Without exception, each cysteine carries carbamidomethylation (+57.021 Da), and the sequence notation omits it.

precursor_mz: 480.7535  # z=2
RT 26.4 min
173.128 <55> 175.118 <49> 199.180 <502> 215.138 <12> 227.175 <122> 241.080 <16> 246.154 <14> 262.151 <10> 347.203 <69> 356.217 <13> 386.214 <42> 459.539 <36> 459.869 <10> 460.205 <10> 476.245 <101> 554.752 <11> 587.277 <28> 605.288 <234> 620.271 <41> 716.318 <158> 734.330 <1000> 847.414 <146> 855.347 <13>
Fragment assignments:
* 175.12 = y1 +R
* 246.15 = y2 +A
* 347.20 = y3 +T
* 476.25 = y4 +E
* 605.29 = y5 +E
* 734.33 = y6 +E
* 847.41 = y7 +I
* 227.18 = b2 +LI
* 356.22 = b3 +E
* 587.28 = y5-H2O
* 716.32 = y6-H2O
* 199.18 = a2
Assignment: LIEEETAR
Assignment confidence: almost certain
PTMs: none
Precursor error: +0.1 ppm
Cleavages seen: 7 of 7
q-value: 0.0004

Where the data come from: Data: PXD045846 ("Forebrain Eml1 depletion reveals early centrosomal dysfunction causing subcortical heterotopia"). Material from Mus musculus was analysed. Peptides were generated by digestion with trypsin. Precursors were fragmented using HCD; instrument: Q Exactive.